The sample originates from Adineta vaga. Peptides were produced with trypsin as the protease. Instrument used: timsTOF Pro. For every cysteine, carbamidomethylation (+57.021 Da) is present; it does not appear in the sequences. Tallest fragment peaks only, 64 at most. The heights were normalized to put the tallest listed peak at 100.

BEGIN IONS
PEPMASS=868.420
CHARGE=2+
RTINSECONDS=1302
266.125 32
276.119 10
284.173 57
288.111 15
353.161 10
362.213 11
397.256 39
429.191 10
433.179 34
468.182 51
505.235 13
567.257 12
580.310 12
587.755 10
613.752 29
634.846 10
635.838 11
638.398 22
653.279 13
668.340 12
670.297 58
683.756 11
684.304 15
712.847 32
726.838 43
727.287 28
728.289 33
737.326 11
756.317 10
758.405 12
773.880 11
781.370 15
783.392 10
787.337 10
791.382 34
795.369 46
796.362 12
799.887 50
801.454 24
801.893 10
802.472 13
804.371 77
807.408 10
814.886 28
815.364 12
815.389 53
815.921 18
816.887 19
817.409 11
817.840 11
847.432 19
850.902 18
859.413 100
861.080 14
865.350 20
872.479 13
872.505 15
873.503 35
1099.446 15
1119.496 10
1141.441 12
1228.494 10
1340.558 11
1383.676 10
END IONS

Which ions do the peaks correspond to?
m/z 284.173: y(2)
m/z 397.256: y(3)
m/z 638.398: y(5)
m/z 801.454: y(6)
m/z 872.505: y(7)
m/z 1383.676: y(11)
m/z 799.887: y(13)++
m/z 266.125: b(2)
m/z 353.161: b(3)
m/z 468.182: b(4)
m/z 567.257: b(5)
m/z 727.287: b(6)
m/z 613.752: b(10)++
m/z 670.297: b(11)++
m/z 726.838: b(12)++
m/z 795.369: b(13)++
m/z 791.382: y(13)-NH3++
m/z 859.413: prec-H2O++

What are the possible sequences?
{"HQSDVCHAYQILHK": 0.99}

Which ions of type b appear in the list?
b2, b3, b4, b5, b6, b10, b11, b12 and b13.

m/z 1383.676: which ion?
For m/z 1383.676, the assignment is y(11): the last 11 residues (DVCHAYQILHK), charge 1+.

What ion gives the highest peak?
m/z 859.413 represents prec-H2O++, namely the whole peptide after loss of water.

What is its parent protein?
Hemoglobinase (EDS130_LOCUS8779, A0A813Y8U2, Adineta ricciae), residues 81 to 94 (other genes whose proteins hold it: 13).